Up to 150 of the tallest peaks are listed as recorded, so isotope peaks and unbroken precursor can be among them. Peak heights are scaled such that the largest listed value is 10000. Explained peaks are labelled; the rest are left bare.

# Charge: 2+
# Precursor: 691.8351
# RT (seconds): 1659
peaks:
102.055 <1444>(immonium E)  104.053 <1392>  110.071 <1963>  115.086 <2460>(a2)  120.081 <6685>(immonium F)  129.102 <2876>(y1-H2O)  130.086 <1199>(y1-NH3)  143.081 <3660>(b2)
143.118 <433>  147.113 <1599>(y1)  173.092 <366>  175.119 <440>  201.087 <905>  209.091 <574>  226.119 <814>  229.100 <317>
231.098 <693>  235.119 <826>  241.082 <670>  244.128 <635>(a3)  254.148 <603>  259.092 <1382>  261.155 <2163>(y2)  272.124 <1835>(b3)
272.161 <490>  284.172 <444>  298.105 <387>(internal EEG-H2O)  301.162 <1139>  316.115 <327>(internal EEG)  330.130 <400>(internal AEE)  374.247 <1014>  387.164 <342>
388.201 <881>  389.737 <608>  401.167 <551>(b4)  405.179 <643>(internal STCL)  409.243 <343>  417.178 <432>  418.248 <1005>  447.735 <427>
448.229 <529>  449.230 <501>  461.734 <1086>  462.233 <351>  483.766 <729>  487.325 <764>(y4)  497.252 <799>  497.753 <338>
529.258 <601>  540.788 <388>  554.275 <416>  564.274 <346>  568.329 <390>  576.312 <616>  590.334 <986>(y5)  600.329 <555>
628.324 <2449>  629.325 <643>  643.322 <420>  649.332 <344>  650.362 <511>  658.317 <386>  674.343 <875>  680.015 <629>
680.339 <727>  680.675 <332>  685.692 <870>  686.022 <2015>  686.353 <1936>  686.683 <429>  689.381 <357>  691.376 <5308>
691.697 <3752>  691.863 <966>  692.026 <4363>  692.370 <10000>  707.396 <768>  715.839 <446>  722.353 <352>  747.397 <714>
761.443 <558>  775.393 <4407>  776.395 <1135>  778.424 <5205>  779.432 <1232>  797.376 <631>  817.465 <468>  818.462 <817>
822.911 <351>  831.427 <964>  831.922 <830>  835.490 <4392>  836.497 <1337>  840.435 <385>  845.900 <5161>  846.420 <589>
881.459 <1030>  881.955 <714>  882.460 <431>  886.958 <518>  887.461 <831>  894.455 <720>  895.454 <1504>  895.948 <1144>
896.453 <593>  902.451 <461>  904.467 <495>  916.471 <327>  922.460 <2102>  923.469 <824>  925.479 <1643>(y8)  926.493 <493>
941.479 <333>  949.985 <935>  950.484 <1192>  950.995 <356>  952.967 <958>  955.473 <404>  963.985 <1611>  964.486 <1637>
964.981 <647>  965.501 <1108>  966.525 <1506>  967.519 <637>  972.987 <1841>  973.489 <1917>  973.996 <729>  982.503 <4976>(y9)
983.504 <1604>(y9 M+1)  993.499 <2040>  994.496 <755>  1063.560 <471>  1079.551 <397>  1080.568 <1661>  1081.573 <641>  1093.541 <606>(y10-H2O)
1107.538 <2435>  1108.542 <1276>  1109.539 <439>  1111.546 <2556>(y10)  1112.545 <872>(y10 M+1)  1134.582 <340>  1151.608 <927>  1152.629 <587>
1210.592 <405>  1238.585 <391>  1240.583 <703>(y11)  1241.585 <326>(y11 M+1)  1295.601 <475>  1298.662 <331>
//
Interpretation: AAEEGFSTCLINK
Certainty: 0.99
Modifications: none | Backbone bonds with an ion: 8 of 12 | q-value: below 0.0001 | Organism: Akkermansia muciniphila | Measured neutral mass: 1381.656 Da | Order taken from the database: F6-T8
Probably mixed in: GSRPMVFFANMGPLRQHK, 3+, precursor 691.69. Ions: y2 284.172, b3 301.162, b5 529.258, y4 568.329, b6 628.324, b7 775.393, y7 835.490, b8 922.460, y8 966.525, b9 993.499, y9 1080.568, b10 1107.538, y10 1151.608, b11 1238.585, b12 1295.601

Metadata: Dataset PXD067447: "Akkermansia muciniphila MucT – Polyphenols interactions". The sample was sourced from Akkermansia muciniphila ATCC BAA-835. Experimental condition: strain: MucT (ATCC BAA-835); material: cells; medium: basal medium; treatment: vehicle control; time: 21 h. The enzyme used for digestion was trypsin. Which instrument and fragmentation? Orbitrap Exploris 480 and HCD.